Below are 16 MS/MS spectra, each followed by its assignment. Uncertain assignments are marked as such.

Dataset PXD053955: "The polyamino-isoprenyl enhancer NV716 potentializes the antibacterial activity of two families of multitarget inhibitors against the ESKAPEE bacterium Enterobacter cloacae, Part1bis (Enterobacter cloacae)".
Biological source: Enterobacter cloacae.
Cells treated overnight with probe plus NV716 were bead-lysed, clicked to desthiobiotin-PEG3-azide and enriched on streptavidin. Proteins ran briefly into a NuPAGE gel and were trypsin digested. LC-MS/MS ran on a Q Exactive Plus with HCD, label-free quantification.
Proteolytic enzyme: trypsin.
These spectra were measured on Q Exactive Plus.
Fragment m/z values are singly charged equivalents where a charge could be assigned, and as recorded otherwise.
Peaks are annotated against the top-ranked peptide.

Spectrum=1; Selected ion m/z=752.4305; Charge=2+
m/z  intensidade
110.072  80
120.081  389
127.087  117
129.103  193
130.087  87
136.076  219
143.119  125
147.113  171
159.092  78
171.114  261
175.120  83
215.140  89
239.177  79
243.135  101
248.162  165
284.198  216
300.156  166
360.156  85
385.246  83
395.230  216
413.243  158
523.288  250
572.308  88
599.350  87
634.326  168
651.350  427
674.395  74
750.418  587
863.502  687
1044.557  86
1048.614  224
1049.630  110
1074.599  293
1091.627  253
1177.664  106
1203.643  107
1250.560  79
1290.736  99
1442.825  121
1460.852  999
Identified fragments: 147.113 is y1 +K, 248.162 is y2 +T, 395.230 is y3 +F, 523.288 is y4 +Q, 651.350 is y5 +Q, 750.418 is y6 +V, 863.502 is y7 +L, 1091.627 is y9 +GK(carb), 171.114 is b2 +LG, 284.198 is b3 +L, 413.243 is b4 +E, 129.103 is y1-18, 130.087 is y1-17, 634.326 is y5-17, 1074.599 is y9-17, 1203.643 is y10-17, 143.119 is a2, 385.246 is a4, 215.140 is internal-LE-28, 243.135 is internal-LE, 300.156 is internal-GLE, 120.081 is imm(F)
Peptide candidates: {"LGLEGK(carb)LVQQFTK": 0.90}

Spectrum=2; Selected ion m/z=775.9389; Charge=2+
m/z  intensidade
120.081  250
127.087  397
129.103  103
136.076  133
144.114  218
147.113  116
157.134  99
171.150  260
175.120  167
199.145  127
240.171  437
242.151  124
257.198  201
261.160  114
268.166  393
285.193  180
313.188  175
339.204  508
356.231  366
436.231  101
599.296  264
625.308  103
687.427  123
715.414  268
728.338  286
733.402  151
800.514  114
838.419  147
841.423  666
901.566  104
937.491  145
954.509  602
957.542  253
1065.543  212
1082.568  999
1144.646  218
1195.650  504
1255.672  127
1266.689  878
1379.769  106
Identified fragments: 175.120 is y1 +R, 436.231 is y3 +FN, 599.296 is y4 +Y, 728.338 is y5 +E, 841.423 is y6 +L, 954.509 is y7 +I, 1082.568 is y8 +Q, 1195.650 is y9 +I, 1266.689 is y10 +A, 1379.769 is y11 +L, 285.193 is b2 +K(carb)L, 356.231 is b3 +A, 1065.543 is y8-17, 268.166 is b2-17, 339.204 is b3-17, 144.114 is a1, 257.198 is a2, 242.151 is internal-IQ, 313.188 is internal-AIQ, 120.081 is imm(F), 136.076 is imm(Y)
Peptide candidates: {"K(carb)LAIQILEYFNR": 0.85, "something unlisted": 0.15}

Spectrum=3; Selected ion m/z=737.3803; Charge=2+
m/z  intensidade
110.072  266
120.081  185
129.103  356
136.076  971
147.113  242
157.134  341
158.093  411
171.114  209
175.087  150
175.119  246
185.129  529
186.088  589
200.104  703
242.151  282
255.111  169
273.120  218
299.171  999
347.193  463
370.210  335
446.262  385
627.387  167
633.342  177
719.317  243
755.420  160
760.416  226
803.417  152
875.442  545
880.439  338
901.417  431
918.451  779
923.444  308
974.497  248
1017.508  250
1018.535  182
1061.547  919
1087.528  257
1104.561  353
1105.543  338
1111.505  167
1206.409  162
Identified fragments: 147.113 is y1 +K, 347.193 is y3 +AE, 446.262 is y4 +V, 803.417 is y7 +GEK(carb), 918.451 is y8 +D, 1104.561 is y10 +SV, 185.129 is b2 +LA, 299.171 is b3 +N, 370.210 is b4 +A, 129.103 is y1-18, 901.417 is y8-17, 1087.528 is y10-17, 157.134 is a2, 255.111 is internal-NAS-18, 273.120 is internal-NAS
Peptide candidates: {"LANASVDGEK(carb)VAEK": 0.90}

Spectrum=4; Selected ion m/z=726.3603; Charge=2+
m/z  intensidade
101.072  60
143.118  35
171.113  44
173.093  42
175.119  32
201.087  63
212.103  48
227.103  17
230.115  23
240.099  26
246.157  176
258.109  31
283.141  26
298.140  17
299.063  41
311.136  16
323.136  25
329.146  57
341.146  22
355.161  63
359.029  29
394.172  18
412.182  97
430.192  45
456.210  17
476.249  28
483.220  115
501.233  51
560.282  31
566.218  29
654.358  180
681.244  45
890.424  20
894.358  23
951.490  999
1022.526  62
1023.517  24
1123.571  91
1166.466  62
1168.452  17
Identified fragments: 175.119 is y1 +R, 246.157 is y2 +A, 654.358 is y6, 951.490 is y9 +PEA, 476.249 is y9(2+), 1022.526 is y10 +A, 1123.571 is y11 +T, 201.087 is b2 +AE, 329.146 is b3 +Q, 430.192 is b4 +T, 501.233 is b5 +A, 311.136 is b3-18, 412.182 is b4-18, 483.220 is b5-18, 173.093 is a2, 212.103 is internal-QT-18, 227.103 is internal-PE, 230.115 is internal-QT, 240.099 is internal-EQ-18, 258.109 is internal-EQ, 298.140 is internal-APE, 101.072 is imm(Q)
Peptide candidates: {"AEQTAPEAPPVDAR": 0.99}

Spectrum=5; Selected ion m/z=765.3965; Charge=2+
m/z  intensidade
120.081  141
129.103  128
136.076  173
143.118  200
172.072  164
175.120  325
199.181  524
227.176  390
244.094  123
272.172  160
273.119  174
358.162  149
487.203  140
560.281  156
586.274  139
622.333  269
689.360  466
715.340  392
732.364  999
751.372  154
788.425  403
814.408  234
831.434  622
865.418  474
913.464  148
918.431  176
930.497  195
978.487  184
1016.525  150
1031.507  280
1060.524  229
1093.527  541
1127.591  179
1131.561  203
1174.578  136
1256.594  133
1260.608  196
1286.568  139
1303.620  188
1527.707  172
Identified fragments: 175.120 is y1 +R, 732.364 is y6, 831.434 is y7 +V, 930.497 is y8 +V, 1174.578 is y10 +DE, 1303.620 is y11 +E, 227.176 is b2 +IL, 715.340 is y6-17, 814.408 is y7-17, 913.464 is y8-17, 199.181 is a2, 358.162 is internal-LED, 487.203 is internal-LEDE
Peptide candidates: {"ILEDEVVGEEAK(carb)R": 0.85, "something unlisted": 0.15}

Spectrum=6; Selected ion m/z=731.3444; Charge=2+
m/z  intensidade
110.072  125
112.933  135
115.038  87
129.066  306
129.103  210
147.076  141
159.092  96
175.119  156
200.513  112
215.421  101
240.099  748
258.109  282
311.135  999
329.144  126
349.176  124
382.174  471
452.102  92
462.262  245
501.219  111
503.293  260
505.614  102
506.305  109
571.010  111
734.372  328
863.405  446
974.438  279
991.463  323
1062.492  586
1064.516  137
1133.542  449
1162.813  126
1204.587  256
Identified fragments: 349.176 is y3 +SS(fo)K, 462.262 is y4 +L, 734.372 is y7 +SAN, 863.405 is y8 +E, 991.463 is y9 +Q, 1062.492 is y10 +A, 1133.542 is y11 +A, 1204.587 is y12 +A, 258.109 is b2 +EQ, 329.144 is b3 +A, 129.103 is y1-18, 974.438 is y9-17, 240.099 is b2-18, 311.135 is b3-18, 382.174 is b4-18
Peptide candidates: {"EQAAAQESANLSS(fo)K": 0.45, "EQAAAQESANLS(fo)SK": 0.45}
Positional isomers that this scan does not fully resolve.

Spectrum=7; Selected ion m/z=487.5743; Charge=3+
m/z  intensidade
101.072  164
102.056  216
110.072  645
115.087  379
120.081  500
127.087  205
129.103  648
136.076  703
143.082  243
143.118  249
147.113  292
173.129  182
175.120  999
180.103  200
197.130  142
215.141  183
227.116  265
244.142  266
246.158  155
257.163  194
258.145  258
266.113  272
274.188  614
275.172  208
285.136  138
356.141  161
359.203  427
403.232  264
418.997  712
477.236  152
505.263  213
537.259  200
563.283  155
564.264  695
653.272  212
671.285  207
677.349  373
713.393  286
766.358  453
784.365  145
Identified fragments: 147.113 is y1 +K, 275.172 is y2 +Q, 477.236 is y4 +SN(deam), 564.264 is y5 +S, 677.349 is y6 +L, 356.141 is b3 +MSH, 671.285 is b6 +VES, 784.365 is b7 +L, 129.103 is y1-18, 257.163 is y2-18, 258.145 is y2-17, 653.272 is b6-18, 766.358 is b7-18, 101.072 is imm(Q), 102.056 is imm(E), 110.072 is imm(H)
Peptide candidates: {"MSHVESLLSSN(deam)QK": 0.98}

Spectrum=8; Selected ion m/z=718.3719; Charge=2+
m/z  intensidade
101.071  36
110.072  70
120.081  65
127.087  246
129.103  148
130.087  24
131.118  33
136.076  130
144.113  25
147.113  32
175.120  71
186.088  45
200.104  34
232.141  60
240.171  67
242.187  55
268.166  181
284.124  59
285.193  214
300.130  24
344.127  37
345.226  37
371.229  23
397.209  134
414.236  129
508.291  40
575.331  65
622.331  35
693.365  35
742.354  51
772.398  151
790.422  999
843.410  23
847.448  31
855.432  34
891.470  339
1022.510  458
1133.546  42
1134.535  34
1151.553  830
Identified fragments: 175.120 is y1 +R, 232.141 is y2 +G, 345.226 is y3 +I, 508.291 is y4 +Y, 622.331 is y5 +N, 693.365 is y6 +A, 790.422 is y7 +P, 891.470 is y8 +T, 1022.510 is y9 +M, 1151.553 is y10 +E, 285.193 is b2 +LK(carb), 414.236 is b3 +E, 1133.546 is y10-18, 1134.535 is y10-17, 268.166 is b2-17, 397.209 is b3-17, 186.088 is internal-AN, 136.076 is imm(Y)
Peptide candidates: {"LK(carb)EMTPANYIGR": 0.90}

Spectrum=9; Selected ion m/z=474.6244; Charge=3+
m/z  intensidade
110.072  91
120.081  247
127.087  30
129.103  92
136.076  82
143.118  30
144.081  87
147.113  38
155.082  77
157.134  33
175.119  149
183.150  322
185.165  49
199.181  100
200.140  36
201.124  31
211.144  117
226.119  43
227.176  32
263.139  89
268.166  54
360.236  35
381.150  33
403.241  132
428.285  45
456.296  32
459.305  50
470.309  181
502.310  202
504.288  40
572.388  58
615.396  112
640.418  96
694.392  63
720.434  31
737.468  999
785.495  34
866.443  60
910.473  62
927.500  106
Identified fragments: 175.119 is y1 +R, 403.241 is y3 +GK(carb), 502.310 is y4 +V, 615.396 is y5 +I, 785.495 is y7 +GI, 227.176 is b2 +LL, 694.392 is b8, 199.181 is a2
Peptide candidates: {"LLGGPQAGIIVGK(carb)R": 0.90}

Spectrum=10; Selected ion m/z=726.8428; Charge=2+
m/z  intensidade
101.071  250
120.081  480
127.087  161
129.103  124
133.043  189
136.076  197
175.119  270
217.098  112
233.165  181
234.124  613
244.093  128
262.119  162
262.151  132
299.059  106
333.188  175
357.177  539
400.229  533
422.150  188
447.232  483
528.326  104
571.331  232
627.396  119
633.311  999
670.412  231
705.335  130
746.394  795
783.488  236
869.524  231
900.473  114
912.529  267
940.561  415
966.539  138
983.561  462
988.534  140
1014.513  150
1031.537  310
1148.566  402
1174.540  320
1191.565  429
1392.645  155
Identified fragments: 175.119 is y1 +R, 262.151 is y2 +S, 333.188 is y3 +A, 447.232 is y4 +N, 633.311 is y5 +W, 746.394 is y6 +L, 1031.537 is y8 +NK(carb), 1191.565 is y9 +C(cam), 262.119 is b2 +NF, 422.150 is b3 +C(cam), 900.473 is y7-17, 1014.513 is y8-17, 1174.540 is y9-17, 234.124 is a2, 120.081 is imm(F), 133.043 is imm(C(cam))
Peptide candidates: {"NFC(cam)NK(carb)LWNASR": 0.90}

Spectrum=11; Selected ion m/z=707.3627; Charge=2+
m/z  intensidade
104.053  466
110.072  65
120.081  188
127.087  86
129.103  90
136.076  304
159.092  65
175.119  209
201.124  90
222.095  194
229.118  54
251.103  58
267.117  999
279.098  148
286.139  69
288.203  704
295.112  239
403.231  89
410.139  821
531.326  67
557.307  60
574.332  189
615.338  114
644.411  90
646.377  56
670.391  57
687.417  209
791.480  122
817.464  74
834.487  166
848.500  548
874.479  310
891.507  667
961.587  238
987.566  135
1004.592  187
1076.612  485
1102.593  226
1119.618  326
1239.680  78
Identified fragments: 175.119 is y1 +R, 288.203 is y2 +I, 403.231 is y3 +D, 574.332 is y4 +K(carb), 687.417 is y5 +I, 834.487 is y6 +F, 891.507 is y7 +G, 1004.592 is y8 +L, 1119.618 is y9 +D, 295.112 is b2 +MY, 410.139 is b3 +D, 557.307 is y4-17, 670.391 is y5-17, 817.464 is y6-17, 874.479 is y7-17, 987.566 is y8-17, 1102.593 is y9-17, 267.117 is a2, 201.124 is internal-DL-28, 229.118 is internal-DL, 251.103 is internal-YD-28, 279.098 is internal-YD, 286.139 is internal-DLG, 104.053 is imm(M), 120.081 is imm(F), 136.076 is imm(Y)
Peptide candidates: {"MYDLGFIK(carb)DIR": 0.90}

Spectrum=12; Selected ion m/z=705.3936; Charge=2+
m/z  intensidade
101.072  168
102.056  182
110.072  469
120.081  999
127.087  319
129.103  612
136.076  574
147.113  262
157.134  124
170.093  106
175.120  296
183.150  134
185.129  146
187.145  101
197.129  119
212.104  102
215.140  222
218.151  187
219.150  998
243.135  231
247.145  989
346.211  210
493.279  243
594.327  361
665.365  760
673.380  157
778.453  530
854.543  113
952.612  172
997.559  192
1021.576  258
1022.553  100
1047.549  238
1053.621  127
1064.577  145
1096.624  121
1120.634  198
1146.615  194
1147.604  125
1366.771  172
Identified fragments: 147.113 is y1 +K, 218.151 is y2 +A, 493.279 is y4 +FQ, 594.327 is y5 +T, 665.365 is y6 +A, 778.453 is y7 +L, 247.145 is b2 +VF, 346.211 is b3 +V, 1064.577 is b9, 129.103 is y1-18, 1146.615 is y10-17, 1047.549 is b9-17, 219.150 is a2, 157.134 is internal-LA-28, 185.129 is internal-LA, 101.072 is imm(Q), 120.081 is imm(F)
Peptide candidates: {"VFVDK(carb)LATFQAK": 0.90}

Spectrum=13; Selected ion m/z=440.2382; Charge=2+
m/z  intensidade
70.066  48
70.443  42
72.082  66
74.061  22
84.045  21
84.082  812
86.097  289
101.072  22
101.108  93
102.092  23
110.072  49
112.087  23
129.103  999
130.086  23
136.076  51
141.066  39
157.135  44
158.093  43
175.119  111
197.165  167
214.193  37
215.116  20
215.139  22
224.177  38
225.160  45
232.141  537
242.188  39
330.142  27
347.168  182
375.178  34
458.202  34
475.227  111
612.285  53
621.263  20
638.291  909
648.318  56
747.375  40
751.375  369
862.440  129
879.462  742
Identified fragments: 175.119 is y1 +R, 232.141 is y2 +G, 347.168 is y3 +N(deam), 475.227 is y4 +Q, 638.291 is y5 +Y, 751.375 is y6 +I, 242.188 is b2 +KI, 158.093 is y1-17, 215.116 is y2-17, 330.142 is y3-17, 458.202 is y4-17, 621.263 is y5-17, 224.177 is b2-18, 225.160 is b2-17, 101.108 is a1, 214.193 is a2, 84.045 is imm(Q-17), 84.082 is imm(K-17), 86.097 is imm(L/I), 101.072 is imm(Q), 112.087 is imm(R-17), 136.076 is imm(Y)
Peptide candidates: {"KIYQN(deam)GR": 0.99}

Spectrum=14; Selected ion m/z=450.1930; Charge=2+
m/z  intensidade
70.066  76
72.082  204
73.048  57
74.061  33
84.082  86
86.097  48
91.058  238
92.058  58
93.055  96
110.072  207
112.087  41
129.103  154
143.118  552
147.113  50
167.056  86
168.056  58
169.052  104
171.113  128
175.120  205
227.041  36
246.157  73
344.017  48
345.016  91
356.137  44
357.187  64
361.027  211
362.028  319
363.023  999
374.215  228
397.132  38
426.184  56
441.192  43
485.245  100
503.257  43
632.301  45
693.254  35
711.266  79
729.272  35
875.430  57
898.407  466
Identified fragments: 175.120 is y1 +R, 246.157 is y2 +A, 374.215 is y3 +Q, 503.257 is y4 +E, 729.272 is y6 +SD(al), 171.113 is b2 +AV, 397.132 is b4 +SD(al), 357.187 is y3-17, 485.245 is y4-18, 711.266 is y6-18, 356.137 is y6-18(2+), 143.118 is a2, 441.192 is p-18(2+), 72.082 is imm(V), 112.087 is imm(R-17)
Peptide candidates: {"AVSDEQAR with an aluminium ion in place of three protons (+23.958 Da) (unlocalised)": 0.90}

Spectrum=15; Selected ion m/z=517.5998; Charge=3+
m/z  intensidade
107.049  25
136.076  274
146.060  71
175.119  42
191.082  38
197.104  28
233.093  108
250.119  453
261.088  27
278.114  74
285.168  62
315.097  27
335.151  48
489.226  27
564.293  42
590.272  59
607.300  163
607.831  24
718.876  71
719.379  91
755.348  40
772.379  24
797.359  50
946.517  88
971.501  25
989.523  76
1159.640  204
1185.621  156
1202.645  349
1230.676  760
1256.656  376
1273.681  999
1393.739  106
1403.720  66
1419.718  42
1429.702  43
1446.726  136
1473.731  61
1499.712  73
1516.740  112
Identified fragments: 175.119 is y1 +R, 335.151 is y2 +C(cam), 607.300 is y4 +TK(carb), 989.523 is y8, 1202.645 is y10 +GR, 1273.681 is y11 +A, 718.876 is y12(2+) +Y, 278.114 is b2 +NY, 489.226 is y3-17, 590.272 is y4-17, 1185.621 is y10-17, 1256.656 is y11-17, 1419.718 is y12-17, 261.088 is b2-17, 250.119 is a2, 285.168 is internal-AGR, 136.076 is imm(Y), 719.379 is y12(2+) isotope
Peptide candidates: {"NYAGRPTALTK(carb)C(cam)R": 0.85, "something unlisted": 0.15}

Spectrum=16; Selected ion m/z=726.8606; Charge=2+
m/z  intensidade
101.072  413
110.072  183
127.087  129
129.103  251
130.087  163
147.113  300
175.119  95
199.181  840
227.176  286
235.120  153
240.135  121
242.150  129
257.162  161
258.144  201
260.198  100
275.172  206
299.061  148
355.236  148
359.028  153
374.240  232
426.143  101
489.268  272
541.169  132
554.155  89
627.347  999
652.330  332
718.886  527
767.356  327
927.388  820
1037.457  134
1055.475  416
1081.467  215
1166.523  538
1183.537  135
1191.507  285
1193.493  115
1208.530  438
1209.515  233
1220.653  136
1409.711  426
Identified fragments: 147.113 is y1 +K, 275.172 is y2 +Q, 374.240 is y3 +V, 489.268 is y4 +D, 652.330 is y5 +Y, 767.356 is y6 +D, 927.388 is y7 +C(cam), 227.176 is b2 +LL, 355.236 is b3 +Q, 129.103 is y1-18, 130.087 is y1-17, 257.162 is y2-18, 258.144 is y2-17, 1081.467 is y8-17, 1208.530 is y9-18, 1209.515 is y9-17, 199.181 is a2, 242.150 is internal-LQ, 554.155 is internal-C(cam)DYD, 101.072 is imm(Q)
Peptide candidates: {"LLQK(carb)C(cam)DYDVQK": 0.90}